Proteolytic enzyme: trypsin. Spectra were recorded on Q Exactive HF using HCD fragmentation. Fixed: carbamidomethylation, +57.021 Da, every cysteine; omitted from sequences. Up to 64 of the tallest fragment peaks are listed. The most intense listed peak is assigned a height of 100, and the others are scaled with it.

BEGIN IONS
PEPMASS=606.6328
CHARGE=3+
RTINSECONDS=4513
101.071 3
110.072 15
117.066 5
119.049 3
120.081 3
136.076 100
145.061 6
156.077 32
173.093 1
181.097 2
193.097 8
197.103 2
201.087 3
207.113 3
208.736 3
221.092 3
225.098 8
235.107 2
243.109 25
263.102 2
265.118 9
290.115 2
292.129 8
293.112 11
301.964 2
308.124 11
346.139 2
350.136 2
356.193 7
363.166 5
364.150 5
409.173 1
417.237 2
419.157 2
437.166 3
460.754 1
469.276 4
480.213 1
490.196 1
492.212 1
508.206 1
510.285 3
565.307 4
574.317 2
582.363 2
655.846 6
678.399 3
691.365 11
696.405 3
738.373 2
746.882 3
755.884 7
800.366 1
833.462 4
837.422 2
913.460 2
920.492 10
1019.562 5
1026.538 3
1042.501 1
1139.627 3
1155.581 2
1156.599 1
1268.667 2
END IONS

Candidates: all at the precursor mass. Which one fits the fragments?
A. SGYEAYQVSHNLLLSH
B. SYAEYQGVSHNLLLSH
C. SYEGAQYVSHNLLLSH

A: SGYEAYQVSHNLLLSH.

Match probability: 99%
Labelled peaks:
156.077,y1
243.109,y2
356.193,y3
469.276,y4
582.363,y5
696.405,y6
833.462,y7
417.237,y7(2+)
920.492,y8
460.754,y8(2+)
1019.562,y9
510.285,y9(2+)
574.317,y10(2+)
655.846,y11(2+)
691.365,y12(2+)
755.884,y13(2+)
837.422,y14(2+)
145.061,b2
308.124,b3
437.166,b4
508.206,b5
225.098,y2-H2O
678.399,y6-H2O
565.307,y10-H2O(2+)
746.882,y13-H2O(2+)
290.115,b3-H2O
419.157,b4-H2O
490.196,b5-H2O
117.066,a2
409.173,a4
173.093,int EA-CO
193.097,int GY-CO
201.087,int EA
207.113,int AY-CO
221.092,int GY
235.107,int AY
265.118,int YE-CO
292.129,int YQ
293.112,int YE
346.139,int YEA-H2O
350.136,int GYE
363.166,int AYQ
364.150,int YEA
492.212,int EAYQ
101.071,immonium Q
110.072,immonium H
136.076,immonium Y